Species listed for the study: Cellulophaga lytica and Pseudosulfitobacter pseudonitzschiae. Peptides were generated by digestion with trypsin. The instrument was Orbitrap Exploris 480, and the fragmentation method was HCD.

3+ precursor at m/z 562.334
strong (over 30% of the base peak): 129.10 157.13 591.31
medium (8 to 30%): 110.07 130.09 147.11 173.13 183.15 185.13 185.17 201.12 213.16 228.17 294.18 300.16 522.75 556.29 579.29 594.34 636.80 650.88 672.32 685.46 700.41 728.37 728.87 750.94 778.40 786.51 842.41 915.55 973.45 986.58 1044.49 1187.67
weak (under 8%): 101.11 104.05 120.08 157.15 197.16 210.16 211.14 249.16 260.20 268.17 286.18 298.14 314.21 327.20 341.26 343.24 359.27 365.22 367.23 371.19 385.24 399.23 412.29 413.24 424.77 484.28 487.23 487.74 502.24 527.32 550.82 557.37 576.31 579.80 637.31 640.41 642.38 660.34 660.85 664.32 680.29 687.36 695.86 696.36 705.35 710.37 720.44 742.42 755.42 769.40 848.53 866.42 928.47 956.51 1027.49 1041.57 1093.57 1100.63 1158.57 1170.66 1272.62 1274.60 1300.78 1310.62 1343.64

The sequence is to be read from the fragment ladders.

Taking the precursor at m/z 562.334 with its charge of 3+, we get a neutral mass of 1683.980 Da.

Here is the y series, read from the C-terminus and starting from water plus a proton (19.018):
y1 147.11: +128.09 = K
y2 260.20: +113.09 = L/I
y3 359.27: +99.07 = V
y? 685.46: +326.19 = residues left unassigned
y? 786.51: +101.05 = T
y? 915.55: +129.04 = E
y? 986.58: +71.03 = A
y? 1100.63: +114.05 = N
y? 1187.67: +87.04 = S
Interval from the last y ion to the full peptide (MH+): 497.32 = residues left unassigned

b series read N-terminus first; origin at a proton (1.007):
b2 185.13: +184.12 = perhaps A + L/I (order unknown)
b3 286.18: +101.05 = T
b4 385.24: +99.06 = V

The complement of y 1187.67 lies 113.08 from b 385.24: L/I

Reading, N- to C-terminus: <gap 184.12>TVLSNAET<gap 326.19>VLK (unresolved stretches are given as masses). Read L as L or I.

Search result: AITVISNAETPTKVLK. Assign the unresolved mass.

AI accounts for the 184.12 gap (calc. 184.121).
PTK accounts for the 326.19 gap (calc. 326.195).
Peptide mass: 1683.977 Da (calculated).

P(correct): 99%
Ion assignments: immonium K = 101.11 | y(1)-H2O = 129.10 | y(1)-NH3 = 130.09 | y(1) = 147.11 | a(2) = 157.13 | b(2) = 185.13 | y(2) = 260.20 | b(3)-H2O = 268.17 | b(3) = 286.18 | internal TPT = 300.16 | internal ITV = 314.21 | internal PTK = 327.20 | y(6) 2+ = 343.24 | y(3) = 359.27 | b(4)-H2O = 367.23 | b(4) = 385.24 | y(10) 2+ = 550.82 | y(11) 2+ = 594.34 | y(12) 2+ = 650.88 | y(6) = 685.46 | y(13) 2+ = 700.41 | y(14)-NH3 2+ = 742.42 | y(14) 2+ = 750.94 | y(7) = 786.51 | y(8) = 915.55 | y(9) = 986.58 | y(10) = 1100.63 | y(11)-NH3 = 1170.66 | y(11) = 1187.67
Probably co-isolated: KVLADLAMNHPEAFK (3+), giving b(2) = 228.17 | y(2) = 294.18 | b(3) = 341.26 | y(3) = 365.22 | b(4) = 412.29 | b(5) = 527.32 | y(5) = 591.31 | b(6) = 640.41 | y(6) = 728.37 | y(7) = 842.41 | y(8) = 973.45 | y(9) = 1044.49 | y(12) = 1343.64